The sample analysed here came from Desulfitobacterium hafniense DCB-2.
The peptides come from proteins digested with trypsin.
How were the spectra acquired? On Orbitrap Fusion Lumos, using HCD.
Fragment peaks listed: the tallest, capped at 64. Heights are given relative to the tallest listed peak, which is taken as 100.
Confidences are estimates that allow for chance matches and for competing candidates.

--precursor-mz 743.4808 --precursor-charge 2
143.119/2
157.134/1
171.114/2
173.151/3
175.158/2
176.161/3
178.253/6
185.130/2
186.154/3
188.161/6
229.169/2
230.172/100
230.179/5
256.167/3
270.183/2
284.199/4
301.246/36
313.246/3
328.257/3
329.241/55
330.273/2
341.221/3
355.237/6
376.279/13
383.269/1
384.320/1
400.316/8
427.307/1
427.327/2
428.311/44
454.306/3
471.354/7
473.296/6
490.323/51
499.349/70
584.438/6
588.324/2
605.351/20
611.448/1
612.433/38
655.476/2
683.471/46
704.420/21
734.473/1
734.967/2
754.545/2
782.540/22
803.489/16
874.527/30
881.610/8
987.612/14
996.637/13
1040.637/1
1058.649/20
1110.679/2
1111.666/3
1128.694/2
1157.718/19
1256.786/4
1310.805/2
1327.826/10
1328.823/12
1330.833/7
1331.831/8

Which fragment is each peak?
VA-CO internal = 143.119; AI-CO internal = 157.134; VA internal = 171.114; AI internal = 185.130; cleaved tag = 230.172; AIA internal = 256.167; AVV internal = 270.183; VAI internal = 284.199; a1 = 301.246; b1 = 329.241; VAIA internal = 355.237; y1 = 376.279; IAVV internal = 383.269; a2 = 400.316; b2 = 428.311; a3 = 471.354; y2-NH3 = 473.296; y2 = 490.323; b3 = 499.349; a4 = 584.438; y3-NH3 = 588.324; y3 = 605.351; b4 = 612.433; a5 = 655.476; b5 = 683.471; y4 = 704.420; p-H2O++ = 734.473; p-NH3++ = 734.967; a6 = 754.545; b6 = 782.540; y5 = 803.489; y6 = 874.527; b7 = 881.610; y7 = 987.612; b8 = 996.637; y8-H2O = 1040.637; y8 = 1058.649; b9 = 1110.679; y9 = 1157.718

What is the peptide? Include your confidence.
1) (tmt)-VVAIAVVDNK(tmt): confident, 99%

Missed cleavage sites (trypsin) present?
None.

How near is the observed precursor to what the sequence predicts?
The error is +9.3 ppm, given a calculated m/z of 743.4739.

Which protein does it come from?
DNA gyrase subunit A (gyrA, B8FXX1), residues 802 to 811.